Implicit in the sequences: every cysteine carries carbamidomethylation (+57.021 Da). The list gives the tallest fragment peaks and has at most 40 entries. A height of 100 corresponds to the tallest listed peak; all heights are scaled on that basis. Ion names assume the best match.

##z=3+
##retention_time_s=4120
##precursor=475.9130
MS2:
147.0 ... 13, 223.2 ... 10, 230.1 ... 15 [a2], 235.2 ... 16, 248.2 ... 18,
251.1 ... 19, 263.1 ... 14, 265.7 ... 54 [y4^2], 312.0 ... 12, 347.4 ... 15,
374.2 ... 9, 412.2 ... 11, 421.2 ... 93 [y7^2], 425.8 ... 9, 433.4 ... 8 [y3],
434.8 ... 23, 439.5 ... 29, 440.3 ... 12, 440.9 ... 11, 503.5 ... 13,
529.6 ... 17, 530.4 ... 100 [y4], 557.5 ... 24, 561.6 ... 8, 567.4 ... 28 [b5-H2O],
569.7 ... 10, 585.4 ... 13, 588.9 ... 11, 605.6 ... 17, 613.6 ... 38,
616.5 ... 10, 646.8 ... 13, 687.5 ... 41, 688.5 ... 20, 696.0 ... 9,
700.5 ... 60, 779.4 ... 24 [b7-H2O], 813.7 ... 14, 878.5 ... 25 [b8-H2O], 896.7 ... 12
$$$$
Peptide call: EKEVVPDVPEER
P(correct): 0.90
Precursor error: +1.7 ppm | Share of listed intensity explained: 39% | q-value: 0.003 | Taxon: Bos taurus | Neutral mass: 1424.717 Da

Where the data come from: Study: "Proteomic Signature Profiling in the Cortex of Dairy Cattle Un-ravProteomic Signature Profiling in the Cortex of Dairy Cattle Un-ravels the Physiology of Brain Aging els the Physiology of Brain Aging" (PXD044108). Sample: Bos taurus. The sample: material: brain cortex; health: healthy; treatment: aged (16-24 years). Proteins were subjected to digestion with trypsin. MS/MS on LTQ Orbitrap, fragmentation by CID. Fragment tolerance: 0.5 m/z.